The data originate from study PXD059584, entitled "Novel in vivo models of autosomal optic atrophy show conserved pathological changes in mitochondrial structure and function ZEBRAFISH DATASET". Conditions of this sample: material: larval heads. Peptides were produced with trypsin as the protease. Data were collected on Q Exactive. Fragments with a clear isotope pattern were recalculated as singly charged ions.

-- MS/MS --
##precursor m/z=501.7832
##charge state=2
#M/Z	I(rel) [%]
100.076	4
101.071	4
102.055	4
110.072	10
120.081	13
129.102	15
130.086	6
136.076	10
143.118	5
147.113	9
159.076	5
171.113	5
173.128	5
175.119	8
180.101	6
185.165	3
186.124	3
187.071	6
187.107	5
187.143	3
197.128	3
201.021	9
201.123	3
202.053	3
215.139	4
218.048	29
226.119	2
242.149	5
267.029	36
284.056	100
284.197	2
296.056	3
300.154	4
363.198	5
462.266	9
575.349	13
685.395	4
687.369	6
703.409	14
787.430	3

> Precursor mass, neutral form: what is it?
The m/z less the proton mass (1.00728), all multiplied by 2, is 1001.552 Da.

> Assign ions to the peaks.
y1 +R: 175.119
y3 +ST: 363.198
y4 +V: 462.266
y5 +L: 575.349
y6 +Q: 703.409
b2 +DA: 187.071
b3 +I: 300.154
y6-H2O: 685.395
a2: 159.076
imm(Q): 101.071

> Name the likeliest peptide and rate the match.
DAIQLVSTR [firm]

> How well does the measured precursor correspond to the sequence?
With a calculated m/z of 501.7826, the error comes to +1.3 ppm.

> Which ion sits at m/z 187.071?
m/z 187.071 is due to b2, that is, the first 2 residues (DA), charge 1+.